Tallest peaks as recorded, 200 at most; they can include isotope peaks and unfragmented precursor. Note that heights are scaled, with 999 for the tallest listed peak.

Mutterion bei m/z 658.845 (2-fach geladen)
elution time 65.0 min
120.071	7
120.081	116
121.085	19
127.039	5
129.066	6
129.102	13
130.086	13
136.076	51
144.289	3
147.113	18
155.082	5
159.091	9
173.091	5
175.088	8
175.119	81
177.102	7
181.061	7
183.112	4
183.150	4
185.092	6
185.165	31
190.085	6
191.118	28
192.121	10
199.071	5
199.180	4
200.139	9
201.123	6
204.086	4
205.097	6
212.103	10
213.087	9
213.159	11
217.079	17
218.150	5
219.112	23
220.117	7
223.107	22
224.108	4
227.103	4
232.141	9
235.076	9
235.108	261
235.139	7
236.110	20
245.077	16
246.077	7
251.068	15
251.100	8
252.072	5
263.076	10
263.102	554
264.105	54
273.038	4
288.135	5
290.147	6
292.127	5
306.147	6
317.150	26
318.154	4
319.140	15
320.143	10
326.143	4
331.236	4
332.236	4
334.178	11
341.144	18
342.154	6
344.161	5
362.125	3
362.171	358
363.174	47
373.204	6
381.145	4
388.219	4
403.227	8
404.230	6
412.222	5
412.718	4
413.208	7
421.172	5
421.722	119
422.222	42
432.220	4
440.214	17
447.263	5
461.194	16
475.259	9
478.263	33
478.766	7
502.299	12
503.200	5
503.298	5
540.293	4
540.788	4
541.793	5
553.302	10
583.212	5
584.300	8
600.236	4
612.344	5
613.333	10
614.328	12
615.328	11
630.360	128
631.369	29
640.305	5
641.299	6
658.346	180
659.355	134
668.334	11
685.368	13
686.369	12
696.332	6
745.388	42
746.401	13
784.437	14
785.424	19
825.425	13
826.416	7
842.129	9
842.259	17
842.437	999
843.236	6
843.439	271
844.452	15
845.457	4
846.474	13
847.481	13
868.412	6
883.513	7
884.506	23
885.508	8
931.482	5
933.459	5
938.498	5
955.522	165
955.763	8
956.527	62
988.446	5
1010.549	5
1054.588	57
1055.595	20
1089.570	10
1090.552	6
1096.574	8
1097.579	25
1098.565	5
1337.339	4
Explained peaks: 175.12: y1 +R, 290.15: y2 +D, 403.23: y3 +I, 502.30: y4 +V, 630.36: y5 +Q, 745.39: y6 +D, 842.44: y7 +P, 421.72: y7++, 955.52: y8 +I, 478.26: y8++, 1054.59: y9 +V, 263.10: b2 +DF, 362.17: b3 +V, 475.26: b4 +I, 612.34: y5-H2O, 613.33: y5-NH3, 412.72: y7-H2O++, 413.21: y7-NH3++, 938.50: y8-NH3, 344.16: b3-H2O, 235.11: a2, 334.18: a3, 447.26: a4, 185.09: int PD-CO, 185.17: int VI-CO, 213.09: int PD, 213.16: int VI, 341.14: int PDQ, 440.21: int PDQV, 553.30: int PDQVI, 120.08: Imm-F, 121.09: Imm-F isotope, 236.11: a2 isotope, 264.11: b2 isotope, 363.17: b3 isotope, 422.22: y7++ isotope, 478.77: y8++ isotope, 503.30: y4 isotope, 631.37: y5 isotope, 843.44: y7 isotope, 956.53: y8 isotope, 1055.60: y9 isotope
Best candidate: DFVIPDQVIDR 0.99
Calculated mass: 1315.6772 Da
Backbone bonds with an ion: 9 of 10
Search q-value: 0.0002
Source protein: S-methyl-5'-thioadenosine phosphorylase (AO090001000546, Q2UN10)
Protein positions: 114-124
Species: Aspergillus oryzae
Observed mass: 1315.675 Da
Residues whose order the peaks leave open: D1-F2

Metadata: Species listed for the study: Lathyrus oleraceus and Aspergillus oryzae RIB40. Aqueous extracts of colonized peas; SDC lysis, TCEP/CAA reduction-alkylation, Lys-C/trypsin digestion, C18 cleanup; nanoLC C18 85 min gradient, Orbitrap Exploris 480 DDA HCD, technical triplicates. The sample: material: aqueous extract of colonized pea; time: 7 days; medium: whole yellow pea (solid-state fermentation). Protein digestion was performed with trypsin. The mass spectrometer was Orbitrap Exploris 480.